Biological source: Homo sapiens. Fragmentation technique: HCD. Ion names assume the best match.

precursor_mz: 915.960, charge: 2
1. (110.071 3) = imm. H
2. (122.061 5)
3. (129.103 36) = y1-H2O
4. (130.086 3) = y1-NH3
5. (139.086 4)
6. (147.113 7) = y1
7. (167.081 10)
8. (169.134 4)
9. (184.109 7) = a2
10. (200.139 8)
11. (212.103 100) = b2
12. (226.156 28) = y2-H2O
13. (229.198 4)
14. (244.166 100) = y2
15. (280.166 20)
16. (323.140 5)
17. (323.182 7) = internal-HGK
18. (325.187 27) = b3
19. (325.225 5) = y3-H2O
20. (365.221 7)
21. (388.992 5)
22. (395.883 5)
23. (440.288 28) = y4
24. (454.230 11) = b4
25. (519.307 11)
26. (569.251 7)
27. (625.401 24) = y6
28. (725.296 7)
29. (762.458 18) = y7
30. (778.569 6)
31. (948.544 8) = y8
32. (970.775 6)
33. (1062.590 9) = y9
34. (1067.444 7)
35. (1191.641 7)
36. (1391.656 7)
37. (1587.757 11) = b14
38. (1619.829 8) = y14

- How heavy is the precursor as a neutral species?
  Taking the proton mass 1.00728 off the m/z and then multiplying by 2 gives 1829.905 Da.

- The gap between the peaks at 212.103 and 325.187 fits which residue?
  Difference 113.084, in line with leucine or isoleucine (L/I) (residue mass 113.084).

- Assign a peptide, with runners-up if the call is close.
  PNIEDAENWHGKPVPK
Chance of being right: 99%
Not ruled out: none in contention